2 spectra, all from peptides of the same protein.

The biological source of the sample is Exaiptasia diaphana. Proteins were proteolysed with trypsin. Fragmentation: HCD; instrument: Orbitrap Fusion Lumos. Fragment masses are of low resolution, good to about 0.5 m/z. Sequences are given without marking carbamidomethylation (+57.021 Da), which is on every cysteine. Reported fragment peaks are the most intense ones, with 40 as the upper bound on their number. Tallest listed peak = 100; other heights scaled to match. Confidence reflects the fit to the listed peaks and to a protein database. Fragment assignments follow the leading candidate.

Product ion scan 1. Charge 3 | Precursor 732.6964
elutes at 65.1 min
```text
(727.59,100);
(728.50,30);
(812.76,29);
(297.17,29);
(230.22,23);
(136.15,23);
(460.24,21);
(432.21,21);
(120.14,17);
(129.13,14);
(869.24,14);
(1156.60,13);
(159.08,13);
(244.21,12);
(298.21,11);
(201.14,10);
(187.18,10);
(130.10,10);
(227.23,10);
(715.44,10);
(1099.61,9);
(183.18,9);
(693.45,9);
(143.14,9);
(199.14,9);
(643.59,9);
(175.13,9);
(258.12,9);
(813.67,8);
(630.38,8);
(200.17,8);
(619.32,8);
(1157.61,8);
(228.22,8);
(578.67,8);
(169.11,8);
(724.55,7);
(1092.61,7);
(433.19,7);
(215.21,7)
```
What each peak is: y1 = 175.13, y8 = 1099.61, y9 = 1156.60, y9^2 = 578.67, y10^2 = 643.59, y12^2 = 727.59, y14^2 = 812.76, y15^2 = 869.24, b2 = 183.18, b3 = 297.17, b4 = 460.24, a4 = 432.21, a7 = 715.44, y4 or b6 = 630.38, immonium F = 120.14, immonium Y = 136.15, y9+i = 1157.61
Rank 1: [Gln->pyro-Glu]-QANYLGLPAEGPFKPEYYR
Confidence: 0.99

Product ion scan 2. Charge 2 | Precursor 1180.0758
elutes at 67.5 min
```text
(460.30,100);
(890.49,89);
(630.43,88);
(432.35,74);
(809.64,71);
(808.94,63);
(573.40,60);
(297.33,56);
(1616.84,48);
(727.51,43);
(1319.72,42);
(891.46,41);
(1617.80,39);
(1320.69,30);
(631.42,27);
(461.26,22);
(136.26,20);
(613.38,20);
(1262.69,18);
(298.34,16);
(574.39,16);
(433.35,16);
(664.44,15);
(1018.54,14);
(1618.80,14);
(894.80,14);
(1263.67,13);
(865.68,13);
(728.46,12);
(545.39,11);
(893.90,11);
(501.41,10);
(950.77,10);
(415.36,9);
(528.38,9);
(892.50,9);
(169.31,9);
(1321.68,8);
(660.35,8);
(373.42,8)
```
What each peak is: y3 = 501.41, y4 = 664.44, y6 = 890.49, y7 = 1018.54, y9 = 1262.69, y10 = 1319.72, y10^2 = 660.35, y13 = 1616.84, y13^2 = 808.94, y14^2 = 865.68, y15^2 = 893.90, y16^2 = 950.77, b3 = 297.33, b4 = 460.30, b5 = 573.40, b6 = 630.43, b6-NH3 = 613.38, a4 = 432.35, a5 = 545.39, immonium Y = 136.26, b4+i = 461.26, b5+i = 574.39, b6+i = 631.42, y6+i = 891.46, y9+i = 1263.67, y10+i = 1320.69, y13+i = 1617.80
Rank 1: [Gln->pyro-Glu]-QANYLGLPAEGPFKPEYYRY
Confidence: 0.99

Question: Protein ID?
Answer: Adenosylhomocysteinase (A0A913XDP4).

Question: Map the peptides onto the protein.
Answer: QANYLGLPAEGPFKPEYYR (415-433), QANYLGLPAEGPFKPEYYRY (415-434).

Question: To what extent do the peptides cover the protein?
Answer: 20 out of 434 residues (5%).